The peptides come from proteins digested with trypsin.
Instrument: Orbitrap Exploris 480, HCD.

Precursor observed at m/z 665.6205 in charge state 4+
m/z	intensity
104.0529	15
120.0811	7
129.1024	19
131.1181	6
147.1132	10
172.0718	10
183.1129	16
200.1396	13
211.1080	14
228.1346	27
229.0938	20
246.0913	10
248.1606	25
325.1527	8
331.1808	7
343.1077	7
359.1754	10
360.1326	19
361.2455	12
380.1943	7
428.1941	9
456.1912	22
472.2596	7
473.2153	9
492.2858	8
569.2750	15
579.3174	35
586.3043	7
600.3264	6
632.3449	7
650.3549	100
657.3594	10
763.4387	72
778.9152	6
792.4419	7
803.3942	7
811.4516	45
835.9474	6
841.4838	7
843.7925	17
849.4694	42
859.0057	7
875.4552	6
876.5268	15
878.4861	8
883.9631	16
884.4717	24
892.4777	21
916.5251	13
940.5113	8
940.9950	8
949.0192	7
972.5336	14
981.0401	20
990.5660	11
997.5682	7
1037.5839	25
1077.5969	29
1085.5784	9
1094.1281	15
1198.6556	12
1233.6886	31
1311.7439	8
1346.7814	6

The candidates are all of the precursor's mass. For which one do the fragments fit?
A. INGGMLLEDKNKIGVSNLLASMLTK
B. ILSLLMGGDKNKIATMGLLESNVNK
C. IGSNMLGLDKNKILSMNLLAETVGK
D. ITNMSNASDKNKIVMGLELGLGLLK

A; INGGMLLEDKNKIGVSNLLASMLTK. Matched b and y ions stand at 25 for A, 3 for B, 3 for C and 2 for D.

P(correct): 99%
Peak labels: 147.1132 -> y1 +K; 248.1606 -> y2 +T; 361.2455 -> y3 +L; 492.2858 -> y4 +M; 579.3174 -> y5 +S; 650.3549 -> y6 +A; 763.4387 -> y7 +L; 876.5268 -> y8 +L; 990.5660 -> y9 +N; 1077.5969 -> y10 +S; 1233.6886 -> y12 +GV; 1346.7814 -> y13 +I; 859.0057 -> y16^2 +KNK; 916.5251 -> y17^2 +D; 981.0401 -> y18^2 +E; 1037.5839 -> y19^2 +L; 1094.1281 -> y20^2 +L; 792.4419 -> y22^3 +GM; 811.4516 -> y23^3 +G; 849.4694 -> y24^3 +N; 228.1346 -> b2 +IN; 473.2153 -> b5 +GGM; 586.3043 -> b6 +L; 892.4777 -> b17^2; 949.0192 -> b18^2 +L; 129.1024 -> y1-18; 632.3449 -> y6-18; 972.5336 -> y18-17^2; 211.1080 -> b2-17; 325.1527 -> b4-17; 456.1912 -> b5-17; 569.2750 -> b6-17; 883.9631 -> b17-17^2; 940.5113 -> b18-17^2; 200.1396 -> a2; 172.0718 -> internal NG; 229.0938 -> internal NGG; 246.0913 -> internal GGM; 359.1754 -> internal GGML; 360.1326 -> internal NGGM; 104.0529 -> imm. M; 884.4717 -> b17-17^2 isotope